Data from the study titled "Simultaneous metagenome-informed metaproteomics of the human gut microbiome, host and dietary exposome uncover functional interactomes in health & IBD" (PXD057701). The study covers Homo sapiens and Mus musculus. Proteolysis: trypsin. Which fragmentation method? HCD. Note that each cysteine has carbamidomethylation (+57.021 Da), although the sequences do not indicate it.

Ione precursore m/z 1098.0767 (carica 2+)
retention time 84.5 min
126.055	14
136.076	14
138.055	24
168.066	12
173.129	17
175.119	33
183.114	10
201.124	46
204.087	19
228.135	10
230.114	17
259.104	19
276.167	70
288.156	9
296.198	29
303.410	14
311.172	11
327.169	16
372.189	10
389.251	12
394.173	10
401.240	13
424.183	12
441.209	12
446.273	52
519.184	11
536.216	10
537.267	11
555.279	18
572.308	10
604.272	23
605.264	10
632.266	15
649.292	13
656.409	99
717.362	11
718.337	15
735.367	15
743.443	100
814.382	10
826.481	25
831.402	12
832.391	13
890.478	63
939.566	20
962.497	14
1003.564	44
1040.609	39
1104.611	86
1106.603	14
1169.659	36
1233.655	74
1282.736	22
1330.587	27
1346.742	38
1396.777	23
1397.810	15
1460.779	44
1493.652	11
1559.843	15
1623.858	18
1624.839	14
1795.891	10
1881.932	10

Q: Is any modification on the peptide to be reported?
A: Yes. Modification(s): oxidation on M13.

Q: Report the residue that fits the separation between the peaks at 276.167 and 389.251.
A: The peaks are 113.084 apart, matching leucine or isoleucine (L/I) with residue mass 113.084.

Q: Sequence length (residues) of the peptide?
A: 20 residues.

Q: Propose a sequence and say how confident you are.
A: LSISGNYNLETLM(ox)SPLGITR (99%)

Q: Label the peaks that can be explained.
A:
y1	175.119
y2	276.167
y3	389.251
y4	446.273
y6	656.409
y7	743.443
y8	890.478
y9	1003.564
y10	1104.611
y11	1233.655
y12	1346.742
y13	1460.779
y14	1623.858
y17	1881.932
b2	201.124
b4	401.240
b6	572.308
b7	735.367
b9	962.497
y8-CH4SO	826.481
y9-CH4SO	939.566
y10-CH4SO	1040.609
y11-CH4SO	1169.659
y12-CH4SO	1282.736
y13-CH4SO	1396.777
y14-CH4SO	1559.843
b2-H2O	183.114
b3-H2O	296.198
b6-NH3	555.279
b7-H2O	717.362
b7-NH3	718.337
b8-H2O	831.402
b8-NH3	832.391
a2	173.129
internal-NL	228.135
internal-SGN	259.104
internal-SIS	288.156
internal-ISGN	372.189
Y immonium	136.076

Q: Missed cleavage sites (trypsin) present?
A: No missed cleavages.

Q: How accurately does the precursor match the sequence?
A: The theoretical value, m/z 1098.0725, yields a relative error of +3.9 ppm.

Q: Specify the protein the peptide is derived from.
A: Alpha-1-antitrypsin 1-5 (Serpina1e, Q00898, Mus musculus), residues 309 to 328.